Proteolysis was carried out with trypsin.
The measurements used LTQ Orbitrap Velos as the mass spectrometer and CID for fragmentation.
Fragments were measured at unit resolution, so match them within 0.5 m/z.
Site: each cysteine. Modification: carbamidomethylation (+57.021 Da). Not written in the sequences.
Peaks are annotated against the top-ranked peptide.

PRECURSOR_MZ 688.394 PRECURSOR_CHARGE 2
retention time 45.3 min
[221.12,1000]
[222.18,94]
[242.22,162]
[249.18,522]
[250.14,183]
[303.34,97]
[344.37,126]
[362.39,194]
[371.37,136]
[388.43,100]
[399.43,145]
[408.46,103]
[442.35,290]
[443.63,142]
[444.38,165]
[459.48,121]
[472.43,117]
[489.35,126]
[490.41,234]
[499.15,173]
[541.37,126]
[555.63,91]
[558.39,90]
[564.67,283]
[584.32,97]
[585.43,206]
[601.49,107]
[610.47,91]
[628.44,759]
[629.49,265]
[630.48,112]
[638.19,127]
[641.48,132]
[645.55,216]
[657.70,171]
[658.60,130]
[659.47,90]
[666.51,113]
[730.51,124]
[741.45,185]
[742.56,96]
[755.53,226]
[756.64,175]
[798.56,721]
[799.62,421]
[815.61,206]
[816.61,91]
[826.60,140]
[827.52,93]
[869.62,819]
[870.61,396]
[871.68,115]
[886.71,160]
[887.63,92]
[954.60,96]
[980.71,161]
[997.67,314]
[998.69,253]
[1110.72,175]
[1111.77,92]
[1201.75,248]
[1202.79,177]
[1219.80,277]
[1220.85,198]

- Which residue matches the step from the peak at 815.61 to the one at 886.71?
  The gap amounts to 71.10; the matching residue is alanine (A) at residue mass 71.04.

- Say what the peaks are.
  a_2 = 221.12, b_2 = 249.18, b_3-18 = 344.37, b_3 = 362.39, y_3-17 = 371.37, y_3 = 388.43, y_8^2 = 408.46, y_4-17 = 442.35, y_4 = 459.48, b_4-18 = 472.43, b_4 = 490.41, y_5 = 558.39, y_11^2 = 564.67, b_6-17 or b_12^2 = 601.49, y_6-17 = 628.44, y_6-17 isotope = 629.49, y_12^2 = 638.19, y_6 = 645.55, y_8-17 = 798.56, y_8-17 isotope = 799.62, y_8 = 815.61, y_8 isotope = 816.61, y_9-17 = 869.62, y_9-17 isotope = 870.61, y_9 = 886.71, y_9 isotope = 887.63, y_10-17 = 997.67, y_10-17 isotope = 998.69, y_11-17 = 1110.72, y_11-17 isotope = 1111.77, b_12 = 1201.75, b_12 isotope = 1202.79

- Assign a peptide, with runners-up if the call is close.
    TFLQAGLSVAGRR	99%

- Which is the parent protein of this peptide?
  Profilin (PFN3, K4IWU4), residues 58 to 70.

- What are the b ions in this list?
  b2, b3, b4 and b12.

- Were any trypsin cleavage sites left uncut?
  1 missed: after R12.